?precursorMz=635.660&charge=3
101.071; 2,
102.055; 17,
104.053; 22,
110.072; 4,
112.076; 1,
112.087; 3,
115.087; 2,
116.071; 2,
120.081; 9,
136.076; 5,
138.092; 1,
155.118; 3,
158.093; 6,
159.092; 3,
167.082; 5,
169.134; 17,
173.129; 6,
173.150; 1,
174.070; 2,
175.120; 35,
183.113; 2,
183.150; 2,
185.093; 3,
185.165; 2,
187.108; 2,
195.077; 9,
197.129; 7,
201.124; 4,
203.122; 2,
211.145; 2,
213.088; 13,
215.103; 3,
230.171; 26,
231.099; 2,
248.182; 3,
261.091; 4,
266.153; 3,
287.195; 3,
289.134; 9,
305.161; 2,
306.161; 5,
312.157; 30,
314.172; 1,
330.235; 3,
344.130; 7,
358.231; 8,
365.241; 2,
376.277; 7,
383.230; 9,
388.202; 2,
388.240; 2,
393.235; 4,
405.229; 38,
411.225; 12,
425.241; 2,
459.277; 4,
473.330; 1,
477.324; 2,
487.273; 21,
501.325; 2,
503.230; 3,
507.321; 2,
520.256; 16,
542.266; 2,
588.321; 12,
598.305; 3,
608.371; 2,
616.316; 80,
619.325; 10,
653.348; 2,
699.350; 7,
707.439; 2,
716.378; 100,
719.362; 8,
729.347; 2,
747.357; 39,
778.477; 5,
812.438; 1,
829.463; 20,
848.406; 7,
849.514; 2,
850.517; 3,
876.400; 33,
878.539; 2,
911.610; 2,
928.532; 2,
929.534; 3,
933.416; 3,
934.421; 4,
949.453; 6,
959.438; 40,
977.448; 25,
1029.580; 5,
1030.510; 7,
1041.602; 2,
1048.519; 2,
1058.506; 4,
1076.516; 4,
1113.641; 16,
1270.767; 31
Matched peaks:
mz,ion
175.120,y1+ +R
306.161,y2+ +M
405.229,y3+ +V
520.256,y4+ +D
619.325,y5+ +V
716.378,y6+ +P
829.463,y7+ +I
928.532,y8+ +V
1029.580,y9+ +T
287.195,b1+ +[+229.1629]-G
358.231,b2+ +A
487.273,b3+ +E
616.316,b4+ +E
747.357,b5+ +M
876.400,b6+ +E
977.448,b7+ +T
1076.516,b8+ +V
158.093,y1-NH3+
289.134,y2-NH3+
388.202,y3-NH3+
503.230,y4-NH3+
699.350,y6-NH3+
812.438,y7-NH3+
598.305,b4-H2O+
729.347,b5-H2O+
959.438,b7-H2O+
1058.506,b8-H2O+
330.235,a2+
459.277,a3+
588.321,a4+
719.362,a5+
848.406,a6+
949.453,a7+
1048.519,a8+
169.134,internal PV-CO
173.129,internal TV-CO
183.113,internal TV-H2O
183.150,internal IP-CO
187.108,internal VD-CO
197.129,internal PV
201.124,internal TV
211.145,internal IP
213.088,internal ET-H2O
215.103,internal VD
231.099,internal ET
261.091,internal EM
312.157,internal PVD
314.172,internal VDV
411.225,internal PVDV
425.241,internal IPVD
542.266,internal PVDVM
102.055,immonium E
104.053,immonium M
112.087,immonium R-NH3
230.171,intact tag
Candidate: [+229.1629]-GAEEMETVIPVDVMR, probability 0.99
Elemental formula: C78[13C]4H138N19[15N]O27S2
Backbone bonds with an ion: 14 of 14
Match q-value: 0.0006
Order not shown by the fragments: none

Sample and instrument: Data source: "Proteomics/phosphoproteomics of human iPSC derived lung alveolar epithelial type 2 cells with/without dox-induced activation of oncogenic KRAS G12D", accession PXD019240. The sample was obtained from Homo sapiens. Conditions of this sample: strain: iPSC line with NKX2-1 GFP and SFTPC tdTomato reporters; material: iPSC-derived alveolar epithelial type 2 cells; genotype: doxycycline-inducible KRAS G12D in AAVS1; extract: whole proteome; tmt mix: doxycycline vs vehicle. Digestion of the proteins employed trypsin. Acquisition was done on Q Exactive HF-X. The software merged each recognised isotope cluster into one peak at charge 1.